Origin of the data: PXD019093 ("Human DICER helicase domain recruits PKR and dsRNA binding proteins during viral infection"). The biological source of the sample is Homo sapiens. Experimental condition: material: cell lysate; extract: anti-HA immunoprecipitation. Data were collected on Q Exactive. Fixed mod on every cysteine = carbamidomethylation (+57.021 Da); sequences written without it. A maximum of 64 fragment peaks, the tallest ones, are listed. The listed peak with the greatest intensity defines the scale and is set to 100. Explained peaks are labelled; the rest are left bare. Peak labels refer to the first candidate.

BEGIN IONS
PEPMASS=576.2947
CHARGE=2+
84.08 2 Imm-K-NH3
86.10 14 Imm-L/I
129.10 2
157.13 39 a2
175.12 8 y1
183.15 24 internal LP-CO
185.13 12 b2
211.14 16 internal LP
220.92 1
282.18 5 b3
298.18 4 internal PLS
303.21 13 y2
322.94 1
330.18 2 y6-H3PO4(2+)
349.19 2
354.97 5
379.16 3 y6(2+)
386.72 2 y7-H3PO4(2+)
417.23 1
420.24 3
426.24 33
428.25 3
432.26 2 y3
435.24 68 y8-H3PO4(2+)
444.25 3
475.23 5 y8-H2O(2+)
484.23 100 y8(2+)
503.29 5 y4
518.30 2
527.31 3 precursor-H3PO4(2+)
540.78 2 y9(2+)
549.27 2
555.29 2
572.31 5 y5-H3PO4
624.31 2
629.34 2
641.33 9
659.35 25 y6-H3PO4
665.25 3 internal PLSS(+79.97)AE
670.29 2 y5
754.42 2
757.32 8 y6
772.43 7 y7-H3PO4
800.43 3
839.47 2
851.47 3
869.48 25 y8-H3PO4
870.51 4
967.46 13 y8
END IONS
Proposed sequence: ALPLSS(+79.97)AEKR (0.95)
Modifications: phosphorylation on S6
Molecular formula: C46H83N14O18P
Intensity explained: 83%
Bonds covered: 9 of 9
Species: Homo sapiens
Observed mass: 1150.575 Da